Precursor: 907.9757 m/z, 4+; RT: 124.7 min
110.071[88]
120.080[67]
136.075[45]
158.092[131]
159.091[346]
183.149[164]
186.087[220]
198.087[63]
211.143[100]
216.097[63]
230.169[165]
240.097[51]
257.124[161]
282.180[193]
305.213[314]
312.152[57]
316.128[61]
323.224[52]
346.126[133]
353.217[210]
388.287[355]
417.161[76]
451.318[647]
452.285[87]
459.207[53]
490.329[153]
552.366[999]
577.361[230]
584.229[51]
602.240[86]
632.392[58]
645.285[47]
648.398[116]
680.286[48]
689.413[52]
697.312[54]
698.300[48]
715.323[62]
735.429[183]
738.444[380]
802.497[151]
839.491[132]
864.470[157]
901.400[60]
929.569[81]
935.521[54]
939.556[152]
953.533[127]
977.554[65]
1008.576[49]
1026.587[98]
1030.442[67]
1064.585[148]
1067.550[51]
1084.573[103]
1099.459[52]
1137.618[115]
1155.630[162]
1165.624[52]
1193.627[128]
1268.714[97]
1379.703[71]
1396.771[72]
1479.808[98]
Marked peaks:
* 451.318 = y1
* 552.366 = y2
* 738.444 = y3
* 839.491 = y4
* 953.533 = y5
* 1084.573 = y6
* 186.087 = b2
* 257.124 = b3
* 602.240 = b6
* 715.323 = b7
* 901.400 = b8
* 1030.442 = b9
* 935.521 = y5-H2O
* 1067.550 = y6-NH3
* 1165.624 = y7-H2O
* 240.097 = b3-NH3
* 584.229 = b6-H2O
* 697.312 = b7-H2O
* 698.300 = b7-NH3
* 1099.459 = b10-H2O
* 158.092 = a2
* 183.149 = int PI-CO
* 198.087 = int NT-H2O
* 211.143 = int PI
* 216.097 = int NT
* 282.180 = int PIA
* 316.128 = int WE
* 353.217 = int PIAA
* 417.161 = int ATED
* 452.285 = int PIAAV
* 459.207 = int TEDL
* 490.329 = int GK(tmtpro)
* 577.361 = int SGK(tmtpro)
* 648.398 = int ASGK(tmtpro)
* 159.091 = W immonium
* 305.213 = whole tag
Matches: {"NAATEDLWESLESASGK(tmtpro)PIAAVMNTWTK(tmtpro)": "fairly confident"}
Precursor mass error: -0.1 ppm
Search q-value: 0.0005
Protein match: Puromycin-sensitive aminopeptidase (Npepps, Q11011)
Residues: 473-500
Species: Mus musculus
Measured neutral mass: 3627.874 Da
Order not shown by the fragments: N1-A2, T4-D6, S10-V22

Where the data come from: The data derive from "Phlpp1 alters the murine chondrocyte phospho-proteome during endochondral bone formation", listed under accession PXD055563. Sample from Mus musculus. Experimental condition: material: chondrocytes; extract: total protein (unenriched); fraction: 11. Digestion protease: trypsin. Mass spectrometer used: Orbitrap Fusion Lumos.